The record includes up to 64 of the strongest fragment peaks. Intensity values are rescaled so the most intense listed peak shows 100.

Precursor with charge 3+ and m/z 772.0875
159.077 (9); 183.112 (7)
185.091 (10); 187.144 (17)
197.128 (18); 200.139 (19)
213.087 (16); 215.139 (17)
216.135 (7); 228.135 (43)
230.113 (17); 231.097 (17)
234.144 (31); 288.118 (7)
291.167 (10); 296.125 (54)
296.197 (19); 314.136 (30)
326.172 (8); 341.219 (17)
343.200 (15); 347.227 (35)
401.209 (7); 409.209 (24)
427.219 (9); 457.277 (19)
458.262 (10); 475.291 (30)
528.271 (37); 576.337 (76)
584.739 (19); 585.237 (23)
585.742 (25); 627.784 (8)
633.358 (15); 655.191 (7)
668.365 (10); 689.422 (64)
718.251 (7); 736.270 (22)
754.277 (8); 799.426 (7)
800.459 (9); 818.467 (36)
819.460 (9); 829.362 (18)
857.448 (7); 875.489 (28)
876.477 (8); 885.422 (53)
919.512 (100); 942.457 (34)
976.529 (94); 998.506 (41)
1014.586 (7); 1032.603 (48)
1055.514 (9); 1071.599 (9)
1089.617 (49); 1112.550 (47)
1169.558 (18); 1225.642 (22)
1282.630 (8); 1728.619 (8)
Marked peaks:
- 234.144: y2+ +SK
- 347.227: y3+ +L
- 475.291: y4+ +Q
- 576.337: y5+ +T
- 689.422: y6+ +L
- 818.467: y7+ +E
- 919.512: y8+ +T
- 1032.603: y9+ +L
- 213.087: b2+ +DP
- 314.136: b3+ +T
- 427.219: b4+ +L
- 528.271: b5+ +T
- 829.362: b7+ +DE[+57.0215]
- 942.457: b8+ +L
- 1055.514: b9+ +L
- 1169.558: b10+ +N
- 1282.630: b11+ +I
- 216.135: y2-H2O+
- 457.277: y4-H2O+
- 458.262: y4-NH3+
- 800.459: y7-H2O+
- 1014.586: y9-H2O+
- 296.125: b3-H2O+
- 409.209: b4-H2O+
- 185.091: a2+
- 187.144: internal TL-CO
- 197.128: internal TL-H2O
- 200.139: internal LN-CO
- 215.139: internal TL
- 228.135: internal LN
- 230.113: internal TQ
- 231.097: internal TE
- 341.219: internal LLN
- 343.200: internal LTQ
Top candidate: DPTLTDE[+57.0215]LLNILTELTQLSK - 35%; else DPTLTD[+57.0215]ELLNILTELTQLSK - 20%; else DPTLTDELLNILTE[+57.0215]LTQLSK - 15%; else something unlisted - 30%
Measured neutral mass: 2313.241 Da

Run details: The biological material was derived from Homo sapiens. The sample: strain: HepG2; material: cells; genotype: overexpression of Flag/SBP-tagged PHF2; extract: streptavidin affinity pull-down; treatment: bait: Flag/SBP-PHF2. Proteins were subjected to digestion with trypsin. Run on Q Exactive, fragmented with HCD.